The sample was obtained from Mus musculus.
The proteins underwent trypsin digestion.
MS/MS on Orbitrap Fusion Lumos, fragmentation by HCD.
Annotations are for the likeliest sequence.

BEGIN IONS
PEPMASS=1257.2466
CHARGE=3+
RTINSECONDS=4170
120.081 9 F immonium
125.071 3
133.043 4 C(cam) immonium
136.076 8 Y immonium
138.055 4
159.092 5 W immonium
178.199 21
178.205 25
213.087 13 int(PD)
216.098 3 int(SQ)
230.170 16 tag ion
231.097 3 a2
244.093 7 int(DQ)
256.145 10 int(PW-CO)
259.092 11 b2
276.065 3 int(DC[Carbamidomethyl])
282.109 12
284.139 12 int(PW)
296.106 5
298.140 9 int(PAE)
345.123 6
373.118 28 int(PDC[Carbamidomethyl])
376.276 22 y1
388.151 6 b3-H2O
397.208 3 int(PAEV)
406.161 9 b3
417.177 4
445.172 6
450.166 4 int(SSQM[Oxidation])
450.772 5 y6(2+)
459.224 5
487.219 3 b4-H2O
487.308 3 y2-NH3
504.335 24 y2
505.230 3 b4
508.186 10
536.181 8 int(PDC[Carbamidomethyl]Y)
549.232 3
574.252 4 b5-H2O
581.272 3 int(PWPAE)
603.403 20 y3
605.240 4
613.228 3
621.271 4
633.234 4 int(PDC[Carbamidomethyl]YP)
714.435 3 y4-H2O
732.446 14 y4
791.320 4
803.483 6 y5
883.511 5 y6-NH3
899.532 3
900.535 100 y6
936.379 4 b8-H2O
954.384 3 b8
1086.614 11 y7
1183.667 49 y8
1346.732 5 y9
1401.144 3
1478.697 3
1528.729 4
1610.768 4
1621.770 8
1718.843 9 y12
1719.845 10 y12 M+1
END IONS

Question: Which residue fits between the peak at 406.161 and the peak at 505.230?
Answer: The separation is 99.069, consistent with valine (V) at residue mass 99.068.

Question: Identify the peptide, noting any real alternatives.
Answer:
#1 EEFVSSQM[Oxidation]YSTNYDQILPDC[Carbamidomethyl]YPWPAEVQK[TMT6plex]	0.99

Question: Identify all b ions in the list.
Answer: b2, b3, b4 and b8.